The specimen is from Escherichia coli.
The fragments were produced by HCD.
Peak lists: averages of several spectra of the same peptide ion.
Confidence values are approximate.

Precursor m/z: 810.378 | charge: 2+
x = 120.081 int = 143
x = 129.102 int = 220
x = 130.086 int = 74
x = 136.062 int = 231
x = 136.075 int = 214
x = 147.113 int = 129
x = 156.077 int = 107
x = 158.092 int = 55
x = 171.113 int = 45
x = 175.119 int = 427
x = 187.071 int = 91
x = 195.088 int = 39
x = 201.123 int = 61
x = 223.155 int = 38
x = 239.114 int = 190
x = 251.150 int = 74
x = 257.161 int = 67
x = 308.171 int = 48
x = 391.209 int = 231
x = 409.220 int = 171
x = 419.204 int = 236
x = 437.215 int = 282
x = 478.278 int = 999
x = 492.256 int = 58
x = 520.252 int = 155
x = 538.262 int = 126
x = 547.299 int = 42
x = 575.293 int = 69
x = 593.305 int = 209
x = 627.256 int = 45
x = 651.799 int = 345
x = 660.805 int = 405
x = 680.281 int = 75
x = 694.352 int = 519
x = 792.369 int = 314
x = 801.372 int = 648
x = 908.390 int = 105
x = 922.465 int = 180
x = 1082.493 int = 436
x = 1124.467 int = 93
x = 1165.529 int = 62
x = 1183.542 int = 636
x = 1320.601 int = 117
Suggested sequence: EGIHTC[Carbamidomethyl]LDTN[Deamidated]GFVR
Match confidence: 99%
Molecular formula: C68H106N20O24S
Monoisotopic mass: 1618.7410 Da
Matched intensity: 79%
Cleavages seen: 9 of 13
From protein: Pyruvate formate-lyase 1-activating enzyme (pflA, P0A9N4)
Residues: 98-111
Organism: Escherichia coli
Peaks accounted for:
y4: 478.28
precursor-H2O(2+): 801.37
y10: 1183.54
y6: 694.35
y9: 1082.49
y1: 175.12
y11(2+): 660.81
y11-H2O(2+): 651.80
b4: 437.22
b4-H2O: 419.20
y5: 593.31
internal-HT: 239.11
y8: 922.47
a4: 409.22
b5-H2O: 520.25
immonium F: 120.08
b5: 538.26
y11: 1320.60
b8-H2O: 908.39
b10-H2O: 1124.47
b2: 187.07
b6-H2O: 680.28
internal-IH: 251.15
y2-NH3: 257.16
y10-H2O: 1165.53
y1-NH3: 158.09
internal-GIH: 308.17
internal-GI: 171.11
internal-IH-CO: 223.16